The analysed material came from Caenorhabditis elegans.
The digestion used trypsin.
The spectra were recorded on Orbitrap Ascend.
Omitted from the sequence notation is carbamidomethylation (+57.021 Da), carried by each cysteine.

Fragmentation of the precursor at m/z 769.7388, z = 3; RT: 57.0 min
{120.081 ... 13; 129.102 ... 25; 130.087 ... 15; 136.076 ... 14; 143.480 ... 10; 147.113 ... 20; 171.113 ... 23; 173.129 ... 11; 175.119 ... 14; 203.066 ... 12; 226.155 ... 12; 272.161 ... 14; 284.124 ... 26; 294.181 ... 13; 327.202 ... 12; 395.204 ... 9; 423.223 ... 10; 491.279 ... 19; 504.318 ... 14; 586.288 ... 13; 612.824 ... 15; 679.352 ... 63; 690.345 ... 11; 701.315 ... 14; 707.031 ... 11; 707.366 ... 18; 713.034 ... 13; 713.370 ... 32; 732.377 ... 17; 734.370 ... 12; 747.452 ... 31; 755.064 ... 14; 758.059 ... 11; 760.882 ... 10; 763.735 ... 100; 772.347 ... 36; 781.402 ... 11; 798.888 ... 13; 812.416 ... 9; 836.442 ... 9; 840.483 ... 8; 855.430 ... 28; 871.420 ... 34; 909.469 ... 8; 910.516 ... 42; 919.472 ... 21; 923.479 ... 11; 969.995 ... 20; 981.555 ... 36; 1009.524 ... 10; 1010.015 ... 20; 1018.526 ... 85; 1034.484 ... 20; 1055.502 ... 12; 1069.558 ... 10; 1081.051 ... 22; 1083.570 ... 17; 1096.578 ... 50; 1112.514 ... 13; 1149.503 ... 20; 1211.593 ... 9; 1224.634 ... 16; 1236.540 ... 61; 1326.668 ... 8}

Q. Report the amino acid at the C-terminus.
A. The residue is lysine (K).

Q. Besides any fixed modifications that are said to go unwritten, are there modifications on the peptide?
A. No modifications to list.

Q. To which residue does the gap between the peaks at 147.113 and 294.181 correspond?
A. A difference of 147.068 is observed; it matches phenylalanine (F), residue mass 147.068.

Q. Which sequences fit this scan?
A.
#1 LGTPTKLENEQDAYSRPLFK	0.99

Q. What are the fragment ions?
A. 147.113 [y1], 294.181 [y2], 504.318 [y4], 747.452 [y6], 910.516 [y7], 981.555 [y8], 491.279 [y8^2+], 1096.578 [y9], 1224.634 [y10], 612.824 [y10^2+], 734.370 [y12^2+], 798.888 [y13^2+], 855.430 [y14^2+], 919.472 [y15^2+], 969.995 [y16^2+], 1018.526 [y17^2+], 679.352 [y17^3+], 713.034 [y18^3+], 171.113 [b2], 272.161 [b3], 840.483 [b8], 1083.570 [b10], 1081.051 [b19^2+], 129.102 [y1-18], 130.087 [y1-17], 1009.524 [y17-18^2+], 1010.015 [y17-17^2+], 690.345 [b13-18^2+], 763.735 [prec-18^3+], 327.202 [internal PTK], 120.081 [immonium F], 136.076 [immonium Y]